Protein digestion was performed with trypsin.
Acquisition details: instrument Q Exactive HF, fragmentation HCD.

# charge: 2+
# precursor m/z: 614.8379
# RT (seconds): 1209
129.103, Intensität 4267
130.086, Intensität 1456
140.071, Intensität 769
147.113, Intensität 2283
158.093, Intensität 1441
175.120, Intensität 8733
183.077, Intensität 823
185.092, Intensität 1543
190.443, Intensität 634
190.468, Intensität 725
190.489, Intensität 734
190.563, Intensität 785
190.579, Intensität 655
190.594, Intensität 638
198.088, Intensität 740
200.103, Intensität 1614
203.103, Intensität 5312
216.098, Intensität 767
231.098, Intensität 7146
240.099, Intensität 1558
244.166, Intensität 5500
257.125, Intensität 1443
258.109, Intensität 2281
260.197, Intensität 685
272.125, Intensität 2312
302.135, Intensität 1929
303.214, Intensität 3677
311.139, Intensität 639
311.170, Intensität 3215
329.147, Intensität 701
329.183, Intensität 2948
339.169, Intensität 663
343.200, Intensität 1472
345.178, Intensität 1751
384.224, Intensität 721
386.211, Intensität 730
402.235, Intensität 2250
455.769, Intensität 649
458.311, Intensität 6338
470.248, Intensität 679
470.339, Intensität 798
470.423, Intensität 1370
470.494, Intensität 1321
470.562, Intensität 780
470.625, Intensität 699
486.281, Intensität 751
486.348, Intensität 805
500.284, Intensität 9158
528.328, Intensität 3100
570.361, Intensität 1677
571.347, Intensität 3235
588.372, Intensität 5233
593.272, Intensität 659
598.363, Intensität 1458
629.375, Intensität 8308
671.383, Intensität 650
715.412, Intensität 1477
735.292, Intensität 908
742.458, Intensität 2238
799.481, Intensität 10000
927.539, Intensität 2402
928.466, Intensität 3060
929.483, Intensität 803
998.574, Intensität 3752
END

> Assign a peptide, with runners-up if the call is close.
TEAQGITGARPK
Estimated confidence: very strong

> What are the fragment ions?
799.481: y8; 629.375: y6; 231.098: b2; 244.166: y2; 203.103: a2; 129.103: y1-H2O; 998.574: y10; 528.328: y5; 329.183: int(GITG); 927.539: y9; 147.113: y1; 742.458: y7; 302.135: b3; 343.200: int(ITGA); 130.086: y1-NH3; 257.125: int(AQG); 329.147: int(EAQ)

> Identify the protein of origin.
G-protein coupled receptor-associated sorting protein 2 (GPRASP2, Q96D09), residues 88 to 99.

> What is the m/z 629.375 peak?
The annotation at m/z 629.375 is y6, which stands for the last 6 residues (TGARPK), charge 1+.

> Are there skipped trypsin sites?
Missed sites: 0.